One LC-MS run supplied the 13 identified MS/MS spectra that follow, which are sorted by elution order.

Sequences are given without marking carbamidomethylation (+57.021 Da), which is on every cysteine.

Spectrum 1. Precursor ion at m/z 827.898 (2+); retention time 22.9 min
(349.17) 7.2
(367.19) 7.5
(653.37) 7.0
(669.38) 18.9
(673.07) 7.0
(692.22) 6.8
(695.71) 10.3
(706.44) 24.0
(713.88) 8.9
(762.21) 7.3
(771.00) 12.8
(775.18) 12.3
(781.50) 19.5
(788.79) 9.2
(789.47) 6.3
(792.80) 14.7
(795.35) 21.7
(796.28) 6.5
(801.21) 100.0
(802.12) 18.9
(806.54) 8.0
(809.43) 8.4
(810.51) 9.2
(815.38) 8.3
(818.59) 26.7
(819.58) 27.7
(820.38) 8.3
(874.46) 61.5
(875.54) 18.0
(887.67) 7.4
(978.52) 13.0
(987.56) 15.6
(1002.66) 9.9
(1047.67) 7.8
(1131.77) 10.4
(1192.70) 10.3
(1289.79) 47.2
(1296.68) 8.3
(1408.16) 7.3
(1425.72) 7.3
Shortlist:
#1 KTEMYQPAPGFTER (confidence 0.90)
Explained peaks: 874.46 y8, 706.44 y6, 781.50 b6, 875.54 y8 isotope, 1002.66 y9, 1296.68 y11, 1425.72 y12, 653.37 b5

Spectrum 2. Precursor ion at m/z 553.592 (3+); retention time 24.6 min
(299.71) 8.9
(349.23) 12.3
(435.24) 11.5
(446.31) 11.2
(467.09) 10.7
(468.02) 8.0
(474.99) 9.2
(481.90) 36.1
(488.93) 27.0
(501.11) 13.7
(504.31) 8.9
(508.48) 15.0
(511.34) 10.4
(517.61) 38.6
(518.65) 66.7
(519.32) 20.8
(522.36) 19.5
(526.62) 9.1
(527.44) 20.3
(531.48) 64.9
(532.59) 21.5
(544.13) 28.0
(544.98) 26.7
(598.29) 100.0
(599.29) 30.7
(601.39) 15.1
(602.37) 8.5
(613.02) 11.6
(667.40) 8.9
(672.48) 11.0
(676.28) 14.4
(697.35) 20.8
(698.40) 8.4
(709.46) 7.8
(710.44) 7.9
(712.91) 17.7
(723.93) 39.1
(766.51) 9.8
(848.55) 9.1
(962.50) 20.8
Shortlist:
#1 YALHYGADAVYCAGK (confidence 0.90)
Explained peaks: 598.29 y5, 531.48 b10^2, 481.90 b9^2, 599.29 y5 isotope, 962.50 b9, 697.35 y6, 522.36 b10-18^2, 712.91 y13^2, 349.23 y6^2, 613.02 b11^2, 435.24 y4, 446.31 b8^2, 299.71 y5^2, 698.40 y6 isotope

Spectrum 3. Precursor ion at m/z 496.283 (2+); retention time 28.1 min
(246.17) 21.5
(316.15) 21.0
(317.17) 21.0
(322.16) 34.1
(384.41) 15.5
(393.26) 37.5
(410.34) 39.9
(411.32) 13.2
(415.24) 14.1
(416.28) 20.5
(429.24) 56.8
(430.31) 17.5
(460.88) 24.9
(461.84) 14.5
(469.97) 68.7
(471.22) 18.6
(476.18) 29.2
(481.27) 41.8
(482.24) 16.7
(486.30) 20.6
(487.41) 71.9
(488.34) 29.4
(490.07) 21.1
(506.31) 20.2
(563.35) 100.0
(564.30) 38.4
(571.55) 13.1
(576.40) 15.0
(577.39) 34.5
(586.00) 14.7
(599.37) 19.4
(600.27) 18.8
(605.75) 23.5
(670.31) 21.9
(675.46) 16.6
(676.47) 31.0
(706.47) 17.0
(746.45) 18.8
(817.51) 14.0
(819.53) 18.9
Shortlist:
#1 ATLEAIAFR (confidence 0.99)
Explained peaks: 487.41 precursor-18^2, 410.34 y7^2, 393.26 y3, 577.39 y5, 322.16 y2, 460.88 y8^2, 670.31 b7, 486.30 b5, 506.31 y4, 599.37 b6, 819.53 y7, 706.47 y6, 415.24 b4, 817.51 b8

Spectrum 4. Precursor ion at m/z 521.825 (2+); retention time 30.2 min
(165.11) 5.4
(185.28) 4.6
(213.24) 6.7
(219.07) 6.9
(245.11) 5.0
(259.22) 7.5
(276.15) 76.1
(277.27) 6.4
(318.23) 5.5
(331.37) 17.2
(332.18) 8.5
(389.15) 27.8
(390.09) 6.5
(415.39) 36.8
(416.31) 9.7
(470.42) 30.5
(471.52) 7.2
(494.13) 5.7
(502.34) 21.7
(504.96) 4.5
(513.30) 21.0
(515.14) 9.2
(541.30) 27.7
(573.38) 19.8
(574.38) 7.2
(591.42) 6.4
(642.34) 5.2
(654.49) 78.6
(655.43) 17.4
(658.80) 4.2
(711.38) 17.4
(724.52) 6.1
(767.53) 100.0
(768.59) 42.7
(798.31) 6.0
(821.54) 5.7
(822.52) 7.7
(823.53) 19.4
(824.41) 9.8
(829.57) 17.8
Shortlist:
#1 FQILAPVVR (confidence 0.99)
Explained peaks: 767.53 y7, 654.49 y6, 276.15 b2, 768.59 y7 isotope, 470.42 y4, 389.15 b3, 541.30 y5, 502.34 b4, 573.38 b5, 655.43 y6 isotope, 259.22 b2-17, 471.52 y4 isotope, 574.38 b5 isotope, 390.09 b3 isotope, 642.34 a6

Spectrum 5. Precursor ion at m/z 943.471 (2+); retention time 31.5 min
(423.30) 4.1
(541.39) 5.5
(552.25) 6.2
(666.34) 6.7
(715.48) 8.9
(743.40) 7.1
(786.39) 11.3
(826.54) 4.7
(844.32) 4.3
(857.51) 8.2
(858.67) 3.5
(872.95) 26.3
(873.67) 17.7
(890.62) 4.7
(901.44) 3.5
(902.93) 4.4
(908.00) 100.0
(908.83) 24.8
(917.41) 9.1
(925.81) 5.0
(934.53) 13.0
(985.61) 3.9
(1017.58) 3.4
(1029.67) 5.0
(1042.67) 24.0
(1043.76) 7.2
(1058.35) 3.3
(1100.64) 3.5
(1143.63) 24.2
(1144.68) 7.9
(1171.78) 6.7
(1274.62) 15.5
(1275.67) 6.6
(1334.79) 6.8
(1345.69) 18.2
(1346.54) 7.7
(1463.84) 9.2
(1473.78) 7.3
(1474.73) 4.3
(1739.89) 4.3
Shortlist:
#1 IGEIQAMTGQAAYEYIK (confidence 0.99)
Explained peaks: 1143.63 y10, 1042.67 y9, 1345.69 y12, 1274.62 y11, 934.53 precursor-18^2, 786.39 y6, 1463.84 b14, 715.48 y5, 857.51 y7, 1144.68 y10 isotope, 1346.54 y12 isotope, 1473.78 y13, 1043.76 y9 isotope, 743.40 b7, 1334.79 b13, 1171.78 b12, 1275.67 y11 isotope, 552.25 y4, 541.39 b5, 1029.67 b10, 826.54 b8-18, 1474.73 y13 isotope, 1739.89 b16, 423.30 y3, 985.61 y8, 1100.64 b11, 901.44 b9

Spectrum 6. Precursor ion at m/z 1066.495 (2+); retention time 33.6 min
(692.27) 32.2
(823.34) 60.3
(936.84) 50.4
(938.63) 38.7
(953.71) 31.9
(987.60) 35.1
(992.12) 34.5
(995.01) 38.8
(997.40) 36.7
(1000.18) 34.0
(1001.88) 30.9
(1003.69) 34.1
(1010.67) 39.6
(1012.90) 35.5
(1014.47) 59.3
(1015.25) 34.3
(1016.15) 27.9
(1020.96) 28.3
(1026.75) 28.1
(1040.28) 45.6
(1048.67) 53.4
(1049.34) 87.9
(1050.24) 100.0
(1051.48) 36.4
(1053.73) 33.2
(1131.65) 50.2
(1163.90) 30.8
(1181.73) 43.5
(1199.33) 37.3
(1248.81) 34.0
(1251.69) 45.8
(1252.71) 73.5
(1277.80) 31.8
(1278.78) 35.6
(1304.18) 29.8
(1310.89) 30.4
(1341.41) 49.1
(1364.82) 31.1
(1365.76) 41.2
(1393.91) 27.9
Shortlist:
#1 FIGGYTELAELDNQGDFDK (confidence 0.90)
Explained peaks: 823.34 y7, 1251.69 y11, 938.63 y8, 1364.82 y12

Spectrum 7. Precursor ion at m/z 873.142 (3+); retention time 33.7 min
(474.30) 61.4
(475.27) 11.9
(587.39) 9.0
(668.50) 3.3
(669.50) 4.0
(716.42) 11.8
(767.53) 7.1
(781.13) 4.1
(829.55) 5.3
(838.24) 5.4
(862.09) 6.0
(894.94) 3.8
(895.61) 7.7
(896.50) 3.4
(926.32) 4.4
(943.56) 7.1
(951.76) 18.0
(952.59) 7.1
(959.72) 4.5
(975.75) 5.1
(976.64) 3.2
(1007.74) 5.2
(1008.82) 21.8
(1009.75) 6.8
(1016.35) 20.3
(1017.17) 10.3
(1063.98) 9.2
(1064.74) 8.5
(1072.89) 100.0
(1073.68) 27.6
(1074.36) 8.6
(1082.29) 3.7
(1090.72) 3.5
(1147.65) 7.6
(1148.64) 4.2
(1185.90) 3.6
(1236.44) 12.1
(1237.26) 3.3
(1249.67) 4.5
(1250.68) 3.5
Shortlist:
#1 LIEVNVVKPSYEVGFNLEIPETK (confidence 0.99)
Explained peaks: 1072.89 b19^2, 474.30 y4, 1016.35 b18^2 or y18-18^2, 951.76 b17^2, 1236.44 b22^2, 475.27 y4 isotope, 716.42 y6, 1063.98 b19-18^2 or b19-17^2, 587.39 y5, 895.61 b8, 1147.65 y10, 943.56 y8, 767.53 b7, 862.09 y15^2, 838.24 b15^2, 829.55 y7, 926.32 y16^2, 1148.64 y10 isotope, 894.94 b16^2, 1082.29 y19^2, 1185.90 b21^2, 1090.72 y9, 896.50 b8 isotope, 668.50 b6

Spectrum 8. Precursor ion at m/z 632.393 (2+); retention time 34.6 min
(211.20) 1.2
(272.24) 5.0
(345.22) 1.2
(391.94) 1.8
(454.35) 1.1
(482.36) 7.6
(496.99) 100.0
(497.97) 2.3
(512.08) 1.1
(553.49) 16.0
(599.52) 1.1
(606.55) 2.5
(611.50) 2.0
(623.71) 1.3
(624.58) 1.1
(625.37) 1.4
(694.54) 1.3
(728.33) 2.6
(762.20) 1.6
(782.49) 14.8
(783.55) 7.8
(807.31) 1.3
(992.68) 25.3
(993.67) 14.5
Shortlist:
#1 SALPLPLNLGIR (confidence 0.90)
Explained peaks: 496.99 y9^2, 992.68 y9, 553.49 y10^2, 782.49 y7, 993.67 y9 isotope, 783.55 y7 isotope, 482.36 b5, 272.24 b3, 345.22 y3

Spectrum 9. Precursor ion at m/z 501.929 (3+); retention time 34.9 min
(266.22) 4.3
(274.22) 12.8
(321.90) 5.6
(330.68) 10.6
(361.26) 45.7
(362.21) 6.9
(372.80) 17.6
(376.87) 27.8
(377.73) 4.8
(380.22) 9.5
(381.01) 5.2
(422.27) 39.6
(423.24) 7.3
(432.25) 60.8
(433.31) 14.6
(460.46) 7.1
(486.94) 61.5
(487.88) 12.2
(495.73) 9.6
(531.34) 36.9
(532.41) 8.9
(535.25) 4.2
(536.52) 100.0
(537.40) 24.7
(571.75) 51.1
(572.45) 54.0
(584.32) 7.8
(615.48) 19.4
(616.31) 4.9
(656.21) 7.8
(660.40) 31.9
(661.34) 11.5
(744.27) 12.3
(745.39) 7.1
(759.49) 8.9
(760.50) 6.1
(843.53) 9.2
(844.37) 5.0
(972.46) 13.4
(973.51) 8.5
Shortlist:
#1 EAFEALAQLVAEGR (confidence 0.90)
Explained peaks: 432.25 y4, 572.45 b11^2, 361.26 y3, 422.27 y8^2, 531.34 y5, 433.31 y4 isotope, 843.53 y8, 532.41 y5 isotope, 362.21 y3 isotope, 844.37 y8 isotope, 266.22 y5^2

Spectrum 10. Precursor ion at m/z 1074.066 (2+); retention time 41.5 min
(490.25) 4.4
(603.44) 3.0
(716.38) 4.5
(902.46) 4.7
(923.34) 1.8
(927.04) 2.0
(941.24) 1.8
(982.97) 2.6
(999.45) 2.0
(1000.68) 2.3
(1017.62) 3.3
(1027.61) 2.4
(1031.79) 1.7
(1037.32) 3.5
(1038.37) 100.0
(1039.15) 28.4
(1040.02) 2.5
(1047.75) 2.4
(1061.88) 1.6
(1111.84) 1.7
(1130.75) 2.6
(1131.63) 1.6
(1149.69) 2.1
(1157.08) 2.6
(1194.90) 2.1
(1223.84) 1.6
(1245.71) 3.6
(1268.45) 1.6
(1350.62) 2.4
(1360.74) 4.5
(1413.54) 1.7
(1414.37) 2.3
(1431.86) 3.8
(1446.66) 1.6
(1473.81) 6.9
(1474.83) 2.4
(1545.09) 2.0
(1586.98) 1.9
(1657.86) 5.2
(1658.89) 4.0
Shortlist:
#1 VLNYAIIDEVDSVLIDEAR (confidence 0.99)
Explained peaks: 1473.81 y13, 1360.74 y12, 716.38 y6, 1431.86 b13, 1017.62 y9, 603.44 y5, 1130.75 b10, 1474.83 y13 isotope, 1000.68 y9-17, 1545.09 b14, 1131.63 b10 isotope

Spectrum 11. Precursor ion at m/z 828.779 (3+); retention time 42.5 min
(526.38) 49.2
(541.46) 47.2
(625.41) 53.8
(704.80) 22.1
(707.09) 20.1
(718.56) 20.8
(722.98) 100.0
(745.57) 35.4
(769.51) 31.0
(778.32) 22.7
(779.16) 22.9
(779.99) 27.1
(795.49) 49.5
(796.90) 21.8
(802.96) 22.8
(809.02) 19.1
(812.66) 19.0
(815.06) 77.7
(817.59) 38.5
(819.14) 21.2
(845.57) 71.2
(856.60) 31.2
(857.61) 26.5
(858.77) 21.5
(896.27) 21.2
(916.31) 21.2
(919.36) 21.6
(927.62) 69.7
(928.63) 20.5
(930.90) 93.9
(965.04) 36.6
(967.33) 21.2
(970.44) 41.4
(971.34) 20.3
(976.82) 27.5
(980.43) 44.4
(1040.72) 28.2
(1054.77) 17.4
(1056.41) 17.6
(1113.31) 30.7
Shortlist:
#1 DSPLIVGLGEGENYIASDIPAILK (confidence 0.90)
Explained peaks: 722.98 b14^2, 930.90 y18^2, 815.06 b16^2, 845.57 y16^2, 927.62 y9, 625.41 b6, 795.49 b8, 526.38 b5, 541.46 y5, 980.43 y19^2, 856.60 y8, 769.51 y7, 1113.31 b22^2, 1040.72 y10, 916.31 b18^2, 928.63 y9 isotope

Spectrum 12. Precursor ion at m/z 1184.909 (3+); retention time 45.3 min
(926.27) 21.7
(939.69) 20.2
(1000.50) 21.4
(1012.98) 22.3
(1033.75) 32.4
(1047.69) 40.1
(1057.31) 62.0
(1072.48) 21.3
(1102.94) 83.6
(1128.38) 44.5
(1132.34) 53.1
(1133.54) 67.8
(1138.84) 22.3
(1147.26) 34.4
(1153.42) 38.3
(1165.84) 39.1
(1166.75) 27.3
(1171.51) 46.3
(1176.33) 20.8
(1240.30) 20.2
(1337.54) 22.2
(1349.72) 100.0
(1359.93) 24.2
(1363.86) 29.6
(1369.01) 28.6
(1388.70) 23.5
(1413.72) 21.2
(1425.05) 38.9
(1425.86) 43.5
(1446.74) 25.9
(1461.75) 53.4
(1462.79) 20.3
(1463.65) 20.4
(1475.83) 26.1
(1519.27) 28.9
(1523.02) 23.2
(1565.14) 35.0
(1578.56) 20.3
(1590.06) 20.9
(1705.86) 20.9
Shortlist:
#1 EVPVTTGTETDFAIEISGDQLTDGMQIITDIDK (confidence 0.90)
Explained peaks: 1349.72 y12, 1102.94 y20^2 or b21^2, 1133.54 y10, 1461.75 b14, 1425.05 b27^2, 1153.42 b22^2, 1565.14 y29^2, 1369.01 b26^2, 1359.93 b26-18^2, 1138.84 y21^2, 1590.06 b30^2, 1705.86 y15, 1463.65 y27^2

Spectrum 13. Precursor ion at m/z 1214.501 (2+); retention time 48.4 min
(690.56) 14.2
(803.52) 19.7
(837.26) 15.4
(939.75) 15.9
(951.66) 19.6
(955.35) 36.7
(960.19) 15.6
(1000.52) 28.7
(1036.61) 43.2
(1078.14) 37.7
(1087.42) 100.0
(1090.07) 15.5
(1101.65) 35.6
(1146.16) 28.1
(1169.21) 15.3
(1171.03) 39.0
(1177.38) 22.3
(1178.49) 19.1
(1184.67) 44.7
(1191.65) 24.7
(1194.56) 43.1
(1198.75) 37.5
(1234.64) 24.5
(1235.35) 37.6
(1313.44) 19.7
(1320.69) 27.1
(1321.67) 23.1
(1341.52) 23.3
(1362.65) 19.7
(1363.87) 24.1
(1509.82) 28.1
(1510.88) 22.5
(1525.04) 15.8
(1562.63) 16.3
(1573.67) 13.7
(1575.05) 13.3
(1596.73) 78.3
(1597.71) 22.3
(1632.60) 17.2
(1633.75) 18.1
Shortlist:
#1 LCEEGENSFQFSYEDDMSIK (confidence 0.90)
Explained peaks: 1087.42 y9, 1596.73 y13, 1194.56 b10, 1078.14 y18^2, 1000.52 y8, 1509.82 y12, 1234.64 y10, 1341.52 b11, 1510.88 y12 isotope, 1597.71 y13 isotope, 1362.65 y11, 1573.67 b13-18

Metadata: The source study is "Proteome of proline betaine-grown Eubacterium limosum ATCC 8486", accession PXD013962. Sample species: Eubacterium limosum. Sample conditions: strain: ATCC 8486; material: cells; medium: defined medium with 50 mM proline betaine; treatment: growth substrate proline betaine. Proteolytic enzyme: trypsin. Mass spectrometer: Orbitrap Fusion. The fragment scans are low resolution (about ±0.5 m/z).